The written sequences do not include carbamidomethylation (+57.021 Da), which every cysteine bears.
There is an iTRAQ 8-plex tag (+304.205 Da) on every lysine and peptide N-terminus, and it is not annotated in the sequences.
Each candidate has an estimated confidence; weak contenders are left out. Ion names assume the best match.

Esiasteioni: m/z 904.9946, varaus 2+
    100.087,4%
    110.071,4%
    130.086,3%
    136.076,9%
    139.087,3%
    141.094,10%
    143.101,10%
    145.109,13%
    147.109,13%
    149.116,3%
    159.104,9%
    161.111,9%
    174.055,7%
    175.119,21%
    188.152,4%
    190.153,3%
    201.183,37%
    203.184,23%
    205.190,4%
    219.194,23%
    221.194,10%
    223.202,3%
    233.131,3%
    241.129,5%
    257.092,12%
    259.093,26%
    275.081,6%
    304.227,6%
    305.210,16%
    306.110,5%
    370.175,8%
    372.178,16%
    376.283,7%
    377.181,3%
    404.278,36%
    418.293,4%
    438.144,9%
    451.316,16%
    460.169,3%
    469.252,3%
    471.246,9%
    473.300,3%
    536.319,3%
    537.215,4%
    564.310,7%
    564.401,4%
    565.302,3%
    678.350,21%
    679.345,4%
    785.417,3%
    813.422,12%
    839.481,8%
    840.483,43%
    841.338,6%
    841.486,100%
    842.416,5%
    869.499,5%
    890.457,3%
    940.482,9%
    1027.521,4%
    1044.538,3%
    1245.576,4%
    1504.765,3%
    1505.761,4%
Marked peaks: 451.316: y1 +K; 564.401: y2 +I; 869.499: y4 +SW[Dioxidation]; 404.278: b1 +V; 564.310: b2 +C; 678.350: b3 +N; 940.482: b5 +YV; 1027.521: b6 +S; 1245.576: b7 +W[Dioxidation]; 376.283: a1; 536.319: a2; 136.076: imm. Y; 305.210: intact tag
Match: VCNYVSW[Dioxidation]IK (90%)
Mods: dioxidation on W7
Calculated mass: 1807.9752 Da
Error: -0.3 ppm
Bonds covered: 7 of 8
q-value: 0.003
Protein match: Serine protease 1 (PRSS1, P00760)
Location: 232-240
Protein's organism: Bos taurus
Observed mass: 1807.975 Da
Residues whose order the peaks leave open: Y4-V5

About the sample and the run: The material is from Phaeodactylum tricornutum. Protein cleavage by trypsin. Spectra were acquired on LTQ Orbitrap Velos.